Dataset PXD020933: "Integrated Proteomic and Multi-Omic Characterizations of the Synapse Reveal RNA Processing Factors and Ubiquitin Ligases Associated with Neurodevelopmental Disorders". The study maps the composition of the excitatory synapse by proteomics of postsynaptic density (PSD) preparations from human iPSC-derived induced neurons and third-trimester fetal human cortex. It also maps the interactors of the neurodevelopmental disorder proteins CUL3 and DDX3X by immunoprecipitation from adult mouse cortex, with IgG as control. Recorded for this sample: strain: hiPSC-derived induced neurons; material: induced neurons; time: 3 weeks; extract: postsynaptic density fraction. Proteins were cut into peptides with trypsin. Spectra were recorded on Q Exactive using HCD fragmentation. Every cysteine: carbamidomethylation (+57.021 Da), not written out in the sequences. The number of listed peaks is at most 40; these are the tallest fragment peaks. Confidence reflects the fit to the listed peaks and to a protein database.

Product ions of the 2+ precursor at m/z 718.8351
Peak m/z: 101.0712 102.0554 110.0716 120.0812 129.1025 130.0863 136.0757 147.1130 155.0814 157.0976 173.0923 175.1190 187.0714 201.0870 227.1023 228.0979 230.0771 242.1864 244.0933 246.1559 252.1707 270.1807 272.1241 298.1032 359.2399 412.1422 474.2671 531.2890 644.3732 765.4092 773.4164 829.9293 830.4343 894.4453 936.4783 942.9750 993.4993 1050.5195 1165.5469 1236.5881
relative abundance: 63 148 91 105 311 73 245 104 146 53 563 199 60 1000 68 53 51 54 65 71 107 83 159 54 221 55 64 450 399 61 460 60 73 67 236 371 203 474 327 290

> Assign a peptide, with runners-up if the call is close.
  AEADGGYELGDLAR (99%)

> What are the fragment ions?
{"102.0554": "Imm-E", "136.0757": "Imm-Y", "173.0923": "a2", "175.1190": "y1", "187.0714": "AD internal", "201.0870": "b2", "230.0771": "DGG internal", "244.0933": "ADG internal", "246.1559": "y2", "272.1241": "b3", "359.2399": "y3", "474.2671": "y4", "531.2890": "y5", "644.3732": "y6", "773.4164": "y7", "936.4783": "y8", "993.4993": "y9", "1050.5195": "y10", "1165.5469": "y11", "1236.5881": "y12"}